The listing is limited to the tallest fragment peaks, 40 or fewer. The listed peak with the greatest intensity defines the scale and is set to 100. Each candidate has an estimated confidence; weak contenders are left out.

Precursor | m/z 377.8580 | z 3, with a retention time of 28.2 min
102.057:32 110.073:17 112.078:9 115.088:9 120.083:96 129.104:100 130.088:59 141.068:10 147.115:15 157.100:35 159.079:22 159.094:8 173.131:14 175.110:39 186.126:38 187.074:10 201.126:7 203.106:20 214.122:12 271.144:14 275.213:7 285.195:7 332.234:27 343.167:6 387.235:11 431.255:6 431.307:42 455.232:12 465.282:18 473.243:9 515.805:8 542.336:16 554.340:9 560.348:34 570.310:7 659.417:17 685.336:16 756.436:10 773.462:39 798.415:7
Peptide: FGEIDNAHTK 90%
Calculated mass: 1130.5356 Da
Error: +14.6 ppm
Protein match: Phosphoribosylformylglycinamidine synthase subunit PurL (purL, A0A1D2LE28)
Species: Brochothrix thermosphacta
Observed mass: 1130.552 Da
Order not shown by the fragments: F1-E3, N6-T9
Fragment annotation: 102.057 imm(E), 110.073 imm(H), 120.083 imm(F), 129.104 y1-H2O, 130.088 y1-NH3, 147.115 y1, 343.167 y6++, 455.232 y8-H2O++, 570.310 y5, 685.336 y6, 798.415 y7
Probable co-eluting peptide: TTGVNVEVGKK (3+, m/z 377.89): 203.106 b2, 275.213 y2, 332.234 y3, 473.243 b5, 560.348 y5, 659.417 y6, 773.462 y7

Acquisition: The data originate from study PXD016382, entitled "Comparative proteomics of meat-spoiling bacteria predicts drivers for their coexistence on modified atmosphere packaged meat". Experimental condition: material: bacterial cells; medium: meat simulation medium; time: exponential growth phase. Enzyme used for proteolysis: trypsin. Recorded with HCD fragmentation (instrument: Q Exactive HF-X).